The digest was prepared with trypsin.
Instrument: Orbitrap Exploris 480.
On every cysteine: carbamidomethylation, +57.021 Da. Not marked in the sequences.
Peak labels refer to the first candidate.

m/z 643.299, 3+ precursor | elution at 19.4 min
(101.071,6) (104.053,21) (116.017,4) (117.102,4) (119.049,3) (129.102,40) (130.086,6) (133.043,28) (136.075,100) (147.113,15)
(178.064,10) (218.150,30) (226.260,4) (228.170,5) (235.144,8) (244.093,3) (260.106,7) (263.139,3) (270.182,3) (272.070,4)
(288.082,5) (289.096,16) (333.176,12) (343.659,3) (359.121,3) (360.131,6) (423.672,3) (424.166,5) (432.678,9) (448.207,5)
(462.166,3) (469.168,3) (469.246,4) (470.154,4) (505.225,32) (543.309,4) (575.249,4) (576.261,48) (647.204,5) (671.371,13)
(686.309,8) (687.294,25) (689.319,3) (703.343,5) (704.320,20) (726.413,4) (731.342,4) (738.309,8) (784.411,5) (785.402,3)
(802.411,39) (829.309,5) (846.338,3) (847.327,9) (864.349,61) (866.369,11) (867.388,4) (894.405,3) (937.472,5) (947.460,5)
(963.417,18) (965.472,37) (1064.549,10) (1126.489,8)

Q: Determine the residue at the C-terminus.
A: Lysine [K].

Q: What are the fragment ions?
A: 101.071 imm(Q); 104.053 imm(M); 129.102 y1-H2O; 130.086 y1-NH3; 133.043 imm(C(cam)); 136.075 imm(Y); 147.113 y1; 218.150 y2; 228.170 b2; 235.144 internal-YV-CO; 244.093 internal-DAG; 260.106 internal-VC; 263.139 internal-YV; 288.082 internal-GDD; 289.096 internal-CQ; 333.176 y3; 343.659 y7-H2O²⁺; 359.121 internal-AGDD; 360.131 internal-CQA; 423.672 y8-H2O²⁺; 424.166 y8-NH3²⁺; 432.678 y8²⁺; 448.207 y4; 505.225 y5; 543.309 b5; 576.261 y6; 671.371 b7; 686.309 y7-H2O; 687.294 y7-NH3; 704.320 y7; 802.411 b8; 846.338 y8-H2O; 847.327 y8-NH3; 864.349 y8; 947.460 b9-H2O; 963.417 y9; 965.472 b9; 1064.549 b10; 1126.489 y10

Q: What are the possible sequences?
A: VKLSDAGMYVCQAGDDAK
Confidence: near certain, 99%

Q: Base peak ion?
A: The peak at m/z 136.075 comes from imm(Y), that is, the immonium ion of tyrosine.

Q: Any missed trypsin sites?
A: Missed cleavages: 1; C-terminal to K2.